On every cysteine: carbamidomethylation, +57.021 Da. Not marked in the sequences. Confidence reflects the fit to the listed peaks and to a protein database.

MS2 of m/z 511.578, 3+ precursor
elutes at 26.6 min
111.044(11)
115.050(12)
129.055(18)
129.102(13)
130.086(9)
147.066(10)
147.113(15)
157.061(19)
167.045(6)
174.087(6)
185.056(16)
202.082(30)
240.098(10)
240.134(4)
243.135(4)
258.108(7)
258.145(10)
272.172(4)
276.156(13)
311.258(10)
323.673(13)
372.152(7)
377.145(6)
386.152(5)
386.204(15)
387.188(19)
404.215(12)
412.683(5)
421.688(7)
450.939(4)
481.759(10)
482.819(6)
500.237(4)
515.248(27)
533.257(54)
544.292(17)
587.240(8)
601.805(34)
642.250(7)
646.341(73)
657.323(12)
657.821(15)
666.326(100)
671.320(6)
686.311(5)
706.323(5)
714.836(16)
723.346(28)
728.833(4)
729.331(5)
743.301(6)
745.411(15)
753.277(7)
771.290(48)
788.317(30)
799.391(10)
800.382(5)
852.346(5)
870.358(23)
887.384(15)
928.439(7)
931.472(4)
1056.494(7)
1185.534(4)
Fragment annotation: 147.113 y1, 276.156 y2, 404.215 y3, 533.257 y4, 646.341 y5, 323.673 y5++, 745.411 y6, 931.472 y8, 544.292 y9++, 601.805 y10++, 666.326 y11++, 723.346 y12++, 202.082 b2, 788.317 b7, 887.384 b8, 129.102 y1-H2O, 130.086 y1-NH3, 258.145 y2-H2O, 386.204 y3-H2O, 387.188 y3-NH3, 515.248 y4-H2O, 657.323 y11-H2O++, 714.836 y12-NH3++, 185.056 b2-NH3, 642.250 b6-NH3, 771.290 b7-NH3, 386.152 b7-NH3++, 870.358 b8-NH3, 174.087 a2, 240.098 internal EQ-H2O, 243.135 internal LE, 258.108 internal EQ, 500.237 internal LEQE, 657.821 y11-H2O++ isotope
Best match: SNEDRGEVLEQEK
Conf.: 99%
Modified residues: none
Molecular formula: C61H101N19O27
Calculated mass: 1531.7114 Da
Share of listed intensity explained: 76%
Order not fixed by the main ion series: G6-E7

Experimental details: Origin (species): Homo sapiens. Acquired with HCD fragmentation.